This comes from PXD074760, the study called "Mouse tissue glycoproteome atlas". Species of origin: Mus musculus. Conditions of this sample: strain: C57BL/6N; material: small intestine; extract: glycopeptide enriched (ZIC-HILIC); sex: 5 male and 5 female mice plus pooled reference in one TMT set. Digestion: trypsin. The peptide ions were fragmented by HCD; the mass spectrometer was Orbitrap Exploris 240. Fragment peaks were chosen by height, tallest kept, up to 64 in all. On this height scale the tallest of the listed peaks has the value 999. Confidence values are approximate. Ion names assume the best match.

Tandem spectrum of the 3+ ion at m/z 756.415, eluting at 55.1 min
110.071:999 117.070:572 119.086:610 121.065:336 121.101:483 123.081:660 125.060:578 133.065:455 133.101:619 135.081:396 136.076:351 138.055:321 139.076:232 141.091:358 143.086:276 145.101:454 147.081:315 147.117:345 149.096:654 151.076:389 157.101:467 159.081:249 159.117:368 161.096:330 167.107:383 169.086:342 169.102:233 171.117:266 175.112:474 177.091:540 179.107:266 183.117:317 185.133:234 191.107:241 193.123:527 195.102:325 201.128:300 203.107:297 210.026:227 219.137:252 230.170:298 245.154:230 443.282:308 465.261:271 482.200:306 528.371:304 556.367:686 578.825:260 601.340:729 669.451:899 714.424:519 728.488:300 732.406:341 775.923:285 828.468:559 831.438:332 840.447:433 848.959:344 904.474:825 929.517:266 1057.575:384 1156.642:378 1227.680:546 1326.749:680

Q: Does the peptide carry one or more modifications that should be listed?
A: Yes. What should be reported: a TMT 6/10/11-plex tag on the N-terminus.

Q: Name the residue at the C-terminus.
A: S, serine.

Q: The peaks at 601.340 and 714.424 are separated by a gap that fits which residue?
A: Difference 113.084, in line with leucine or isoleucine (L/I) (residue mass 113.084).

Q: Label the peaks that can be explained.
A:
219.137  y2
601.340  b3
714.424  b4
828.468  b5
929.517  b6
1057.575  b7
1156.642  b8
1227.680  b9
1326.749  b10
732.406  b11 2+
775.923  b12 2+
840.447  b13 2+
904.474  b14 2+
831.438  b13-H2O 2+
482.200  int. HSEQ
110.071  immonium H
230.170  tag ion

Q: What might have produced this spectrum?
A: [+229.1629]-IEELNTQVAVHSEQIQIS (prob. 99%)

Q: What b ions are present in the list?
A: b3, b4, b5, b6, b7, b8, b9, b10, b11, b12, b13 and b14.